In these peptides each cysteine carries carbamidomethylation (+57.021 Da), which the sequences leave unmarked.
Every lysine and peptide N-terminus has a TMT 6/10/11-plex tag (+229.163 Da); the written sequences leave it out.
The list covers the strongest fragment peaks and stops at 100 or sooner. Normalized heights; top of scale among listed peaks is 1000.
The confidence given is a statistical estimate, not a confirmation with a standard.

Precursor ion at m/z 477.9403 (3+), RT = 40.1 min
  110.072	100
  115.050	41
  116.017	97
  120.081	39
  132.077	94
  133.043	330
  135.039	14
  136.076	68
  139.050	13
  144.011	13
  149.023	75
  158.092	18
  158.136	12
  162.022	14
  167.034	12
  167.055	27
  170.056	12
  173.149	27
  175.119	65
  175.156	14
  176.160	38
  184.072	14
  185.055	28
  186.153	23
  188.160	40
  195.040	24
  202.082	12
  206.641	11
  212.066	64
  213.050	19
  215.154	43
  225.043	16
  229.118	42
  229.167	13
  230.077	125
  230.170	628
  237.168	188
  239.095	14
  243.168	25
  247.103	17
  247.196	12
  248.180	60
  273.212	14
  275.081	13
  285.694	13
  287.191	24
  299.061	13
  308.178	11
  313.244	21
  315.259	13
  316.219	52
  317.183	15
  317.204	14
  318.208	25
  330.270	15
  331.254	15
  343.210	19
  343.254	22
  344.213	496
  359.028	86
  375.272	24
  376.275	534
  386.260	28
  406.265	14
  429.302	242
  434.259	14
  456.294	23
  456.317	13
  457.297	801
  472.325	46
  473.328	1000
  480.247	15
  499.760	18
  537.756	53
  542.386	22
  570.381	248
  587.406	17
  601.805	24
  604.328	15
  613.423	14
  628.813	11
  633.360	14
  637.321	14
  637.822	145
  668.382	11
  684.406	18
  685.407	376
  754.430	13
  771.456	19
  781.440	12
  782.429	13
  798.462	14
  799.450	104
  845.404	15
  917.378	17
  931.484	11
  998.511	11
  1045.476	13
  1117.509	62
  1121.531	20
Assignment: NILDNCPK (confidence 99%)
Calculated monoisotopic mass: 1430.7957 Da
Precursor error: +2.3 ppm
Backbone bonds with an ion: 7 of 7
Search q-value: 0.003
From protein: Thrombospondin-4 (THBS4, P35443)
Protein's organism: Homo sapiens
Residues whose order the peaks leave open: none
Fragment assignments:
133.043	immonium C(cam)
202.082	int DN-CO
229.118	int LD
230.077	int DN
230.170	tag ion
237.168	y2++
275.081	int NC
316.219	a1
317.183	y3++
344.213	b1
376.275	y1
429.302	a2
457.297	b2
473.328	y2
542.386	a3
570.381	b3
633.360	y3
668.382	b4-NH3
685.407	b4
771.456	a5
781.440	b5-H2O
782.429	b5-NH3
799.450	b5
845.404	y5-NH3

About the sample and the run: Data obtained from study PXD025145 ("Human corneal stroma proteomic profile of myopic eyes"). In terms of species, the sample is from Homo sapiens. Sample details: run type: fraction series; material: corneal stroma tissue (surgical lenticule); clinical group: myopia; tmt channels: low myopia (3 pools) and high myopia (3 pools); fraction: fraction 11. The proteins underwent trypsin digestion. Spectra were recorded on Q Exactive using HCD fragmentation.